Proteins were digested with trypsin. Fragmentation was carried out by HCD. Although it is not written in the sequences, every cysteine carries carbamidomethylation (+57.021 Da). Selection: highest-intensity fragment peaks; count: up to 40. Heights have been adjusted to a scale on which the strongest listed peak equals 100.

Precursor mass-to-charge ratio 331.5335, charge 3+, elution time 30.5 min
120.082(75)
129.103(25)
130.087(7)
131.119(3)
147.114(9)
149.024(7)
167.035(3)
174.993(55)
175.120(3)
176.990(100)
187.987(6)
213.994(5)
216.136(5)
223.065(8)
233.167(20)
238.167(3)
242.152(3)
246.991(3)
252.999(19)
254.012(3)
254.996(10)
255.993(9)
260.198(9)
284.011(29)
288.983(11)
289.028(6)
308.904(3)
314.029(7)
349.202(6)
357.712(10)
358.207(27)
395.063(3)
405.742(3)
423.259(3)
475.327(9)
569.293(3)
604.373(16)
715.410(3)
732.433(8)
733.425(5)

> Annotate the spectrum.
  120.082 F immonium
  129.103 y1-H2O
  130.087 y1-NH3
  147.114 y1
  233.167 a2
  238.167 y4++
  260.198 y2
  357.712 y6-H2O++
  358.207 y6-NH3++
  423.259 y7++
  475.327 y4
  604.373 y5
  732.433 y6

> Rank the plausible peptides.
FIQESKLK
Posterior probability: 99%

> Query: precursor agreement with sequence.
The calculated m/z equals 331.5307; accordingly, the error equals +8.5 ppm.

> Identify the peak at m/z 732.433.
It is y6 at m/z 732.433: the last 6 residues (QESKLK), charge 1+.

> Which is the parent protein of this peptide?
G2 and S phase-expressed protein 1 (GTSE1, Q9NYZ3), residues 137 to 144.

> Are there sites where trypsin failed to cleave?
The count is 1, after K6.